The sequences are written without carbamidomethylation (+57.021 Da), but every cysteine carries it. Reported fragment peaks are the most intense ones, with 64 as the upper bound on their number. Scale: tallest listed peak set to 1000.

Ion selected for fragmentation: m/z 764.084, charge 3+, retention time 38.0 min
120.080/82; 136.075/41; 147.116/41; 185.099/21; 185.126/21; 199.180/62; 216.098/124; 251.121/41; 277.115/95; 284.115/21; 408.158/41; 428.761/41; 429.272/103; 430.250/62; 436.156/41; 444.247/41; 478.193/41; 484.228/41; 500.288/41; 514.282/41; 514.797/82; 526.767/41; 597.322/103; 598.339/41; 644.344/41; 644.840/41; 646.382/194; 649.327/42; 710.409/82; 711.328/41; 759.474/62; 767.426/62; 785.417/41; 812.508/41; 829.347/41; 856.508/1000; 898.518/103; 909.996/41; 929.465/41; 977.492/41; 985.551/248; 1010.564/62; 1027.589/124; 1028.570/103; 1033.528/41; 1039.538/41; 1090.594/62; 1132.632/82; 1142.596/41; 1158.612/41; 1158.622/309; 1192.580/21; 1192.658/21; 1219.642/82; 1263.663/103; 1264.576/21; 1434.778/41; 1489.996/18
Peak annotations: y1 +K 147.116, y6 646.382, y7 +I 759.474, y8 +P 856.508, y8^2 428.761, y9 +E 985.551, y10 +F 1132.632, y11 +M 1263.663, b2 +SQ 216.098, b8 898.518, b9 +E 1027.589, b10 +M 1158.622, b7-H2O 767.426, b9-NH3 1010.564, b11-H2O^2 644.344, b11-NH3^2 644.840, int EMF 408.158, int PISDAI 597.322, F immonium 120.080
Best hit: SQLNKLTLEMFEPISDAILK
ID confidence: 0.90
Mods: none
Explained intensity: 61%
Bonds covered: 9 of 19
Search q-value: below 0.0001
Stretches of unproven order: S1-Q2, L3-L8, S15-L19

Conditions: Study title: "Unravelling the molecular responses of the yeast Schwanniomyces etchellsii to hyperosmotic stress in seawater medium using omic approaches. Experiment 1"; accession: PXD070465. The sample: organism: Schwanniomyces etchellsii; strain: CECT 11406; material: yeast cells. The sample was digested using trypsin. Spectrometer: TripleTOF 6600+.